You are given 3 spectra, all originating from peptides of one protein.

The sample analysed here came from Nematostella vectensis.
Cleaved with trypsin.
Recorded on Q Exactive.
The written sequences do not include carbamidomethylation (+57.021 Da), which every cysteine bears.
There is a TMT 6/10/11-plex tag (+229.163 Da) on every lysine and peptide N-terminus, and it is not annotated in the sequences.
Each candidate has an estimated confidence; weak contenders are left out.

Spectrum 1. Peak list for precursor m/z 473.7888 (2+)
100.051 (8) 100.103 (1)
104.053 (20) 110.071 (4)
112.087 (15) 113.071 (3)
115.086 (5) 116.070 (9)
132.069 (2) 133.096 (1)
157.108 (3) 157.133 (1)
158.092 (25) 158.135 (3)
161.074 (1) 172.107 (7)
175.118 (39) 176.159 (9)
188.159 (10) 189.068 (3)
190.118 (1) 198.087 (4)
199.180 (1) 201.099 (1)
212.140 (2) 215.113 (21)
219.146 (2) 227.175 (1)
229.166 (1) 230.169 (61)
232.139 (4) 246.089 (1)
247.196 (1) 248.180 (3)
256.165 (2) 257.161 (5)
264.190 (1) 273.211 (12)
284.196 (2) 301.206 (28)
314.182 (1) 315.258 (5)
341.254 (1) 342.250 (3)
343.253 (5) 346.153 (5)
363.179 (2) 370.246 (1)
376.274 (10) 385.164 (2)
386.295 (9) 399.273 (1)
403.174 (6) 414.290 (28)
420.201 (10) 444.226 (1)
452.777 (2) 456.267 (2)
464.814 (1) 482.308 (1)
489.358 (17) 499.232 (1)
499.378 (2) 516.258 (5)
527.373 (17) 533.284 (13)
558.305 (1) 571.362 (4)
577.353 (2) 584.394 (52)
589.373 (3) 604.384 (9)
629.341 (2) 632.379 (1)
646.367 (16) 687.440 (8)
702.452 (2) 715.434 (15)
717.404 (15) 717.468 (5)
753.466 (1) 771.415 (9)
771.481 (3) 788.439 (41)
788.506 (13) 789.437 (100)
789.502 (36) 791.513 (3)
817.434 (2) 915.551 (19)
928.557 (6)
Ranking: {"AILGMGR": 0.99}
Fragment matches: 230.169 -> intact tag, 584.394 -> b4, 175.118 -> y1, 414.290 -> b2, 301.206 -> b1, 158.092 -> y1-NH3, 215.113 -> y2-NH3, 104.053 -> imm(M), 527.373 -> b3, 646.367 -> y6, 112.087 -> imm(R-NH3), 715.434 -> b5, 533.284 -> y5, 273.211 -> a1, 420.201 -> y4, 386.295 -> a2, 687.440 -> a5, 403.174 -> y4-NH3, 346.153 -> y3-NH3, 516.258 -> y5-NH3, 232.139 -> y2, 157.108 -> y1-H2O, 284.196 -> int(ILG), 499.378 -> a3, 363.179 -> y3, 629.341 -> y6-NH3, 246.089 -> int(GMG)

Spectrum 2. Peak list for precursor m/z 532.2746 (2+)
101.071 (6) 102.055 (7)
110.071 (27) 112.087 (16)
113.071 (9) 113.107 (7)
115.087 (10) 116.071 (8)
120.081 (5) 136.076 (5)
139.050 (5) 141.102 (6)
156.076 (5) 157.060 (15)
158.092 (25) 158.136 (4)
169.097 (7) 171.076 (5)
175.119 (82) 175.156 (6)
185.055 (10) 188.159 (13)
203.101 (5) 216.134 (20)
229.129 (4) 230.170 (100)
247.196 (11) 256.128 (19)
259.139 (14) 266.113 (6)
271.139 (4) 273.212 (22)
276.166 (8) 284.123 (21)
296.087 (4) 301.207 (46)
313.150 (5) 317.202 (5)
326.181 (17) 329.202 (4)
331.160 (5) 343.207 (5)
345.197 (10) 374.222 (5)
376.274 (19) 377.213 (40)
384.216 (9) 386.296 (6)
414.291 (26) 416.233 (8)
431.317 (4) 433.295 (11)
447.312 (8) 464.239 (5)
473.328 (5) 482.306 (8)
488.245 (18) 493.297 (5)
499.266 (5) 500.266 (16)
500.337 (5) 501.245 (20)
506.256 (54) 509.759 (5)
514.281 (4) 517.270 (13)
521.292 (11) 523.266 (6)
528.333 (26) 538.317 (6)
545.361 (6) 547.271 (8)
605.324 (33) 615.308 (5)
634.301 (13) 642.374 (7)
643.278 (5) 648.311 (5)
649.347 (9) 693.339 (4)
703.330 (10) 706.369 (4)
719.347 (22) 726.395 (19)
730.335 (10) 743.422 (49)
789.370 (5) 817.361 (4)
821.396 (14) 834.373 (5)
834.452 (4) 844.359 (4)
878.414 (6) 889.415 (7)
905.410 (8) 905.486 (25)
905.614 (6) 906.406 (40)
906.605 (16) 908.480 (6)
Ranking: {"DAMSSPAR": 0.95}
Fragment matches: 230.170 -> intact tag, 175.119 -> y1, 158.092 -> y1-NH3, 719.347 -> y7, 326.181 -> y3-NH3, 112.087 -> imm(R-NH3), 259.139 -> y5^2+, 517.270 -> y5, 634.301 -> b4, 703.330 -> b5-H2O, 345.197 -> b1, 416.233 -> b2, 547.271 -> b3, 889.415 -> b7, 523.266 -> precursor-H2O^2+, 317.202 -> a1, 648.311 -> y6, 499.266 -> y5-H2O, 343.207 -> y3, 229.129 -> y2-NH3

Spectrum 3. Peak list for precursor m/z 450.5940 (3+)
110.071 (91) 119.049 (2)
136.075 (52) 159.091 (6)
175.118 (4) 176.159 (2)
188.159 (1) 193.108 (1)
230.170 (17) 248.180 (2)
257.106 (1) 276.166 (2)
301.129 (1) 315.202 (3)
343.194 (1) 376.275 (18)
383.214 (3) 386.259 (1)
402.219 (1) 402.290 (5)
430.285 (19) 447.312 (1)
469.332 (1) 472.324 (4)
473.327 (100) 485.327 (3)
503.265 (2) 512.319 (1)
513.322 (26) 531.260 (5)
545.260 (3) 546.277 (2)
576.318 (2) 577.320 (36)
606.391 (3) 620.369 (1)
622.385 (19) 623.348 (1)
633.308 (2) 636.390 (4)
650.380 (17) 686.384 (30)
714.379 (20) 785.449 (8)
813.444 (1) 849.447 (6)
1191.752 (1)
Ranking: {"SIM[Oxidation]HYPK": 0.98}
Fragment matches: 473.327 -> y2, 110.071 -> imm(H), 136.075 -> imm(Y), 577.320 -> b3, 686.384 -> a4, 513.322 -> b3-CH4SO, 714.379 -> b4, 430.285 -> b2, 376.275 -> y1, 230.170 -> intact tag, 650.380 -> b4-CH4SO, 402.290 -> a2, 636.390 -> y3, 301.129 -> int(HY), 813.444 -> b5-CH4SO

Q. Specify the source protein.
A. Metalloendopeptidase (NEMVEDRAFT_v1g140744, A7T0S0).

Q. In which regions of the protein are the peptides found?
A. AILGMGR (15-21), DAMSSPAR (22-29), SIMHYPK (166-172).

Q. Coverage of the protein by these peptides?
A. The peptides cover 22 of the 261 residues, i.e. 8%.